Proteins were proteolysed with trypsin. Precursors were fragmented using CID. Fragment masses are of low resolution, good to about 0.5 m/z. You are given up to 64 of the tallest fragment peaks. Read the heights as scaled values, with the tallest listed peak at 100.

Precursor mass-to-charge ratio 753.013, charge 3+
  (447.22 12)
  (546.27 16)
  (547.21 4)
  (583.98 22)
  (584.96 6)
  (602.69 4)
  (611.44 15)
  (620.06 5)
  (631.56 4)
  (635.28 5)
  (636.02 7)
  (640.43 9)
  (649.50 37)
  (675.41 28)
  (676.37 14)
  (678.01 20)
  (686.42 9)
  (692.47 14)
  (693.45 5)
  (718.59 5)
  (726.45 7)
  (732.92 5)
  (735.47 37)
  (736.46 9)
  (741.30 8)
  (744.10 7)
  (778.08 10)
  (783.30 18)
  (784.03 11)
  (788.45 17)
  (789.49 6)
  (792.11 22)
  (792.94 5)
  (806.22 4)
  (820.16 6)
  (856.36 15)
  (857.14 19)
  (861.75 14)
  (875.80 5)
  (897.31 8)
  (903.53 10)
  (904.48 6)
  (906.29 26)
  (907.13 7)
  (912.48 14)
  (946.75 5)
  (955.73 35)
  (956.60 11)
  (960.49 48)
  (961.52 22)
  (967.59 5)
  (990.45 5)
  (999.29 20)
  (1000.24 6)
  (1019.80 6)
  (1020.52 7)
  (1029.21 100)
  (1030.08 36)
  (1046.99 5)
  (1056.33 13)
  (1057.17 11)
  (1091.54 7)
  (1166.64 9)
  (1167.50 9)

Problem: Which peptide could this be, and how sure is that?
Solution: AEFSTRPDDFMGDIEVWNK (confidence 99%)

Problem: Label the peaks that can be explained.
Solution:
| m/z | ion |
|---|---|
| 447.22 | y3+ |
| 546.27 | y4+ |
| 547.21 | y4+ 13C |
| 583.98 | b10++ |
| 640.43 | b11-H2O++ |
| 649.50 | b11++ |
| 675.41 | y5+ |
| 676.37 | y5+ 13C |
| 678.01 | b12++ |
| 686.42 | y17+++ |
| 692.47 | b6+ |
| 693.45 | b6+ 13C |
| 735.47 | b13++ |
| 788.45 | y6+ |
| 792.11 | b14++ |
| 856.36 | b15++ |
| 861.75 | y14++ |
| 903.53 | y7+ |
| 955.73 | y16++ |
| 960.49 | y8+ |
| 961.52 | y8+ 13C |
| 999.29 | b17++ |
| 1029.21 | y17++ |
| 1046.99 | b18-H2O++ |
| 1091.54 | y9+ |
| 1166.64 | b10+ |

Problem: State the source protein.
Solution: Threonine--tRNA ligase (thrS, A0A1M6AUL9, Butyrivibrio fibrisolvens), residues 381 to 399.